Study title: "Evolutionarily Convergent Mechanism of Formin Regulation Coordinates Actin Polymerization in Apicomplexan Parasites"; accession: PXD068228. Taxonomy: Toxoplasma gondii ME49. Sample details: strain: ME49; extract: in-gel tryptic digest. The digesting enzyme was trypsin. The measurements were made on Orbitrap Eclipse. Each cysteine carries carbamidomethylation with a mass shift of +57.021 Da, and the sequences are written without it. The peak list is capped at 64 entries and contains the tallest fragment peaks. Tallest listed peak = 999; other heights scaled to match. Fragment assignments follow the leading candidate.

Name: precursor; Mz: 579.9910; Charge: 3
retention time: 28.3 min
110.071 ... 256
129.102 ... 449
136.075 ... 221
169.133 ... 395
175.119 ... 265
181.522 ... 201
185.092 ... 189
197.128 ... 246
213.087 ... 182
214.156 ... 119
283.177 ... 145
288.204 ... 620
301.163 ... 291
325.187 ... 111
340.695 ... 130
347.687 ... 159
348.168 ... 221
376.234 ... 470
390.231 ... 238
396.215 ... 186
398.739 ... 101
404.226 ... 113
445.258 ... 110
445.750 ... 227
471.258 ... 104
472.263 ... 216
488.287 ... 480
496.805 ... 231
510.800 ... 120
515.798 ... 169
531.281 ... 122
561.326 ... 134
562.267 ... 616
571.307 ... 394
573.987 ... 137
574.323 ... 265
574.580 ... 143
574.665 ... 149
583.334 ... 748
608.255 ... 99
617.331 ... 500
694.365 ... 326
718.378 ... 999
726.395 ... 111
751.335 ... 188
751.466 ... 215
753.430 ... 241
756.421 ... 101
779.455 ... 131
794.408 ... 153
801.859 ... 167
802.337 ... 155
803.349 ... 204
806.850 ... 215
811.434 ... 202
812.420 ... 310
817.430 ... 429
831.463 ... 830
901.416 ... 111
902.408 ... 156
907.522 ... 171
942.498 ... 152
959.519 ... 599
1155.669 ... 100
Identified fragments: 169.133 (int PV-28); 175.119 (y1); 197.128 (int PV); 283.177 (int PGK); 288.204 (y2); 301.163 (b3); 325.187 (int PVQ); 340.695 (b7^2); 390.231 (b8^2); 445.258 (b9-18^2); 445.750 (b9-17^2); 471.258 (y4-17); 488.287 (y4); 510.800 (b10^2); 561.326 (b11^2); 573.987 (precursor-18^3); 574.323 (precursor-17^3); 583.334 (b6); 617.331 (y5); 718.378 (y6); 779.455 (b8); 831.463 (y7); 907.522 (b9); 942.498 (y8-17); 959.519 (y8)
Putative IDs:
1) GSRPGKPVQLTEAEIR, probability 99%
Modified residues: none; Chemical formula: C74H128N24O24; Explained intensity: 49%; From protein: Serine/threonine-protein phosphatase (TGME49_310700, A0A125YY13); Residues: 20-35; Order not shown by the fragments: G1-R3, P4-K6, A13-E14